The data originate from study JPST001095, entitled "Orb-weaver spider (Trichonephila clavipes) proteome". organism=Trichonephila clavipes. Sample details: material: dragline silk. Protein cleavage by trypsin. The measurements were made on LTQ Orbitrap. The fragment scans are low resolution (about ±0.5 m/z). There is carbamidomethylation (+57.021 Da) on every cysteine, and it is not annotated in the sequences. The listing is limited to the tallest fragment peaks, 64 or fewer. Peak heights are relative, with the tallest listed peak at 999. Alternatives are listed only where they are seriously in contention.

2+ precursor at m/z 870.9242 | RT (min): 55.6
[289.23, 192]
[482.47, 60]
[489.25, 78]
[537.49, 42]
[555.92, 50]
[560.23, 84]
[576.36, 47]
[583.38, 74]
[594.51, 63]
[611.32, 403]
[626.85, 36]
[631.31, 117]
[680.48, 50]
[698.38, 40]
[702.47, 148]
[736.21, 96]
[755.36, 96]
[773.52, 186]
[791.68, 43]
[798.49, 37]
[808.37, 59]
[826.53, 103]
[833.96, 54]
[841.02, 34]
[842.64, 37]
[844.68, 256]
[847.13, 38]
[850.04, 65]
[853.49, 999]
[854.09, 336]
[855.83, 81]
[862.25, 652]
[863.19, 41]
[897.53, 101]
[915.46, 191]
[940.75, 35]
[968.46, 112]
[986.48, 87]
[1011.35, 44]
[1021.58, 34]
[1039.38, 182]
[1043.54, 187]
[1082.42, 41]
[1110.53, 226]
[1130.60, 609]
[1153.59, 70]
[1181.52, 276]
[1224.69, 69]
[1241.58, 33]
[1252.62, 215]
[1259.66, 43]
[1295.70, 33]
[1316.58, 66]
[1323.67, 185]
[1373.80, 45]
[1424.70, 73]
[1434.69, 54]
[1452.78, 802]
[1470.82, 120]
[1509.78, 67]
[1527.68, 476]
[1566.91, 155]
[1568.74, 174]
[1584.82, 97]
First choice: GRGPGGESGAAAAAAAAEGGR (99%)
Monoisotopic mass: 1739.8299 Da | Measured neutral mass: 1739.834 Da
Peaks accounted for: 289.23 is y3; 482.47 is b6; 489.25 is y5; 560.23 is y6; 583.38 is a7; 611.32 is b7; 631.31 is y7; 680.48 is b8-H2O; 698.38 is b8; 702.47 is y8; 736.21 is y18^2; 755.36 is b9; 773.52 is y9; 798.49 is a10; 808.37 is b10-H2O; 826.53 is b10 or y10-H2O; 842.64 is y20^2; 844.68 is y10; 862.25 is precursor-H2O^2; 897.53 is b11; 915.46 is y11; 968.46 is b12; 986.48 is y12; 1021.58 is b13-H2O; 1039.38 is b13; 1043.54 is y13; 1110.53 is b14; 1130.60 is y14; 1153.59 is a15; 1181.52 is b15; 1224.69 is a16; 1241.58 is y15-H2O; 1252.62 is b16; 1259.66 is y15; 1295.70 is a17; 1316.58 is y16; 1323.67 is b17; 1373.80 is y17; 1424.70 is a18; 1434.69 is b18-H2O; 1452.78 is b18; 1470.82 is y18; 1527.68 is y19; 1566.91 is b20